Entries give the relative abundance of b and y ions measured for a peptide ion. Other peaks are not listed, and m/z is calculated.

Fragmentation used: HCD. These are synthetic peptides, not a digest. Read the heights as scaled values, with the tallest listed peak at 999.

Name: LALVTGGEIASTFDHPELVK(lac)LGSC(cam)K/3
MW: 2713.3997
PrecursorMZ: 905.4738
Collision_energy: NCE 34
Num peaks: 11
147.113 71 y1
185.128 999 b2
298.213 851 b3
397.281 85 b4
451.197 118 y4
498.329 32 b5
727.869 21 y12(2+)
741.414 21 b8
1080.536 39 y19(2+)
1109.046 141 y20(2+)
1204.639 169 b23(2+)

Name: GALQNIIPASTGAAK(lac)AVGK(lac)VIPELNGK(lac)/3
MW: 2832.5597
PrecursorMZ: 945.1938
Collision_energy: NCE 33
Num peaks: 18
110.071 35 y1(2+)
242.150 124 b3
370.208 131 b4
484.251 66 b5
597.336 958 b6
632.325 31 y5
710.420 234 b7
729.378 999 y6
842.462 227 y7
941.530 121 y8
1062.581 25 y20(2+)
1141.646 61 y9
1198.668 230 y10
1265.685 25 b14
1297.736 91 y11
1368.773 66 y12
1388.776 21 y26(2+)
1710.964 23 y15

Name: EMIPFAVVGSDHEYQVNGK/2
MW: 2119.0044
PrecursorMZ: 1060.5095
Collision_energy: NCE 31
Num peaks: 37
147.113 61 y1
204.134 120 y2
261.090 434 b2
318.177 212 y3
374.174 70 b3
417.246 123 y4
471.227 10 b4
545.304 50 y5
588.768 13 y10(2+)
617.278 68 y11(2+)
666.813 61 y12(2+)
689.333 35 b6
708.367 81 y6
716.347 39 y13(2+)
751.865 43 y14(2+)
825.400 61 y15(2+)
837.410 48 y7
873.926 999 y16(2+)
887.470 8 b8
930.468 115 y17(2+)
974.469 76 y8
987.457 3 b18(2+)
1031.523 3 b10
1089.496 7 y9
1146.550 3 b11
1176.528 51 y10
1233.549 309 y11
1283.609 2 b12
1332.618 254 y12
1412.651 35 b13
1431.686 158 y13
1502.723 23 y14
1575.715 7 b14
1649.792 53 y15
1703.773 6 b15
1746.845 128 y16
1802.842 4 b16

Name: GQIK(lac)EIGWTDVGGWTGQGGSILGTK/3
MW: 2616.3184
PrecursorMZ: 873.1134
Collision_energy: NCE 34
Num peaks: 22
147.113 290 y1
186.087 754 b2
248.160 174 y2
299.171 286 b3
305.182 662 y3
418.266 606 y4
499.287 137 b4
531.350 221 y5
618.382 184 y6
628.330 283 b5
675.404 279 y7
732.425 890 y8
741.414 160 b6
798.436 94 b7
860.484 119 y9
917.505 999 y10
1018.553 870 y11
1204.632 141 y12
1261.654 122 y13
1318.675 420 y14
1356.679 70 b12
1417.743 80 y15

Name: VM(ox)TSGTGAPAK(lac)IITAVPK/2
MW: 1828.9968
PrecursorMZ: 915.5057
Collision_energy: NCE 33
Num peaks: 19
147.113 473 y1
244.166 999 y2
247.111 776 b2
343.234 160 y3
348.159 321 b3
414.271 99 y4
515.319 226 y5
545.266 59 b11(2+)
555.350 105 y10(2+)
628.403 123 y6
721.319 88 b8
741.487 79 y7
941.603 57 y8
1109.693 804 y10
1180.730 95 y11
1237.751 290 y12
1338.799 81 y13
1395.821 191 y14
1583.900 224 y16

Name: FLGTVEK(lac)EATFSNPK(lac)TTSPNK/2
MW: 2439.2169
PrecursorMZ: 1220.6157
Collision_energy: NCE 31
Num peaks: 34
147.113 140 y1
261.156 185 y2
261.160 185 b2
318.181 63 b3
358.208 608 y3
419.229 93 b4
445.241 353 y4
518.297 56 b5
546.288 286 y5
647.336 320 y6
647.340 320 b6
648.330 127 b11(2+)
797.391 91 y14(2+)
797.393 91 b14(2+)
847.452 19 y7
847.456 19 b7
944.505 999 y8
976.499 124 b8
1047.536 171 b9
1058.548 254 y9
1145.580 782 y10
1147.563 18 b20(2+)
1148.583 58 b10
1292.648 812 y11
1295.652 13 b11
1382.684 76 b12
1393.696 842 y12
1464.733 825 y13
1496.727 38 b13
1593.776 477 y14
1593.780 477 b14
1793.892 85 y15
1793.896 85 b15
1922.934 434 y16

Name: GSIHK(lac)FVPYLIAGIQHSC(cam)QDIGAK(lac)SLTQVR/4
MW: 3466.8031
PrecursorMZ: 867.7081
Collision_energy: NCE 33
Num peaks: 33
175.119 197 y1
274.187 125 y2
395.204 125 b4
402.246 121 y3
452.267 99 y7(2+)
469.758 116 b8(2+)
487.785 23 y8(2+)
503.294 413 y4
551.290 60 b9(2+)
595.320 266 b5
607.832 206 b10(2+)
616.378 319 y5
664.374 75 b11(2+)
694.381 25 y12(2+)
699.893 46 b12(2+)
703.410 999 y6
742.388 263 b6
841.457 795 b7
903.526 410 y7
961.020 22 b17(2+)
974.563 173 y8
1031.584 865 y9
1101.573 247 b9
1137.601 44 y29(3+)
1144.668 111 y10
1214.657 221 b10
1247.631 95 b22(2+)
1259.695 47 y11
1327.741 59 b11
1387.754 24 y12
1398.778 33 b12
1568.884 44 b14
1696.942 21 b15

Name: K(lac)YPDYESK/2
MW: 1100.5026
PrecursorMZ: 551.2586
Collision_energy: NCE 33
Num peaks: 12
147.113 999 y1
234.145 101 y2
363.187 26 y3
364.187 58 b2
369.669 33 y6(2+)
370.169 24 b5(2+)
461.239 26 b3
526.251 128 y4
738.330 602 y6
739.330 157 b5
901.394 64 y7
955.404 210 b7

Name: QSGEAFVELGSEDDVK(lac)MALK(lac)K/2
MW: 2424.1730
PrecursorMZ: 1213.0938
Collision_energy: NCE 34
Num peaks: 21
147.113 79 y1
216.098 253 b2
273.119 141 b3
347.229 999 y2
402.162 311 b4
460.313 599 y3
473.199 349 b5
531.350 770 y4
620.267 210 b6
662.391 702 y5
848.378 125 b8
862.507 667 y6
961.575 337 y7
1076.602 215 y8
1191.629 154 y9
1320.672 95 y10
1407.704 194 y11
1464.725 647 y12
1577.809 265 y13
1706.852 259 y14
1805.920 135 y15

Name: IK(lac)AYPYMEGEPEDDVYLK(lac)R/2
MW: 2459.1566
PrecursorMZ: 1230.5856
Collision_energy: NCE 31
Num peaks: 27
175.119 274 y1
314.207 539 b2
375.235 43 y2
385.245 999 b3
488.319 54 y3
548.308 207 b4
627.789 26 b10(2+)
645.361 77 b5
651.382 89 y4
676.316 9 b11(2+)
750.451 48 y5
761.357 77 y12(2+)
808.424 8 b6
826.877 31 y13(2+)
865.478 22 y6
956.935 184 y15(2+)
980.505 80 y7
1038.467 150 y16(2+)
1068.507 25 b8
1109.547 66 y8
1206.600 584 y9
1254.571 22 b10
1392.664 127 y11
1521.707 130 y12
1652.747 99 y13
1815.811 29 y14
1912.863 236 y15

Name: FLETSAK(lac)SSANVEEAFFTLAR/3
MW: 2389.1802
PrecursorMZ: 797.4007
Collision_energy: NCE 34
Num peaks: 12
175.119 999 y1
246.156 42 y2
261.160 72 b2
460.288 102 y4
607.356 130 y5
754.425 97 y6
825.462 120 y7
849.435 56 b7
954.504 182 y8
1083.547 188 y9
1094.536 74 b10
1367.695 58 y12

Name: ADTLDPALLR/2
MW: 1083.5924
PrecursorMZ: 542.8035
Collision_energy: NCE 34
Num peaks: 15
175.119 82 y1
187.071 85 b2
285.192 51 y5(2+)
288.119 130 b3
288.203 22 y2
342.706 4 y6(2+)
401.203 12 b4
401.287 16 y3
472.324 21 y4
516.230 7 b5
569.377 999 y5
684.404 286 y6
797.488 76 y7
898.536 62 y8
1013.563 14 y9

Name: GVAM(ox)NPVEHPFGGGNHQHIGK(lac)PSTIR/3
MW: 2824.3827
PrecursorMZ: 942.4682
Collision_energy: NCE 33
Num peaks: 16
157.097 348 b2
175.119 249 y1
228.134 531 b3
288.203 45 y2
540.812 109 y9(2+)
573.336 669 y5
773.452 98 y6
815.924 43 y15(2+)
830.473 999 y7
937.985 142 y17(2+)
943.557 474 y8
1006.514 49 y18(2+)
1080.616 719 y9
1169.096 146 y21(2+)
1208.675 302 y10
1226.117 51 y22(2+)

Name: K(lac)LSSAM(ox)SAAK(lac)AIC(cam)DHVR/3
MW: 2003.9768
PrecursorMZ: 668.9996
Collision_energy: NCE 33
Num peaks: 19
175.119 969 y1
201.123 190 b3(2+)
206.127 49 y3(2+)
274.187 236 y2
314.207 649 b2
353.676 155 b6(2+)
397.192 129 b7(2+)
401.239 502 b3
411.246 999 y3
526.273 467 y4
559.309 175 b5
568.287 39 b10(2+)
706.344 182 b6
793.376 124 b7
864.413 134 b8
866.406 95 b15(2+)
935.450 257 b9
1070.541 46 y8
1135.566 54 b10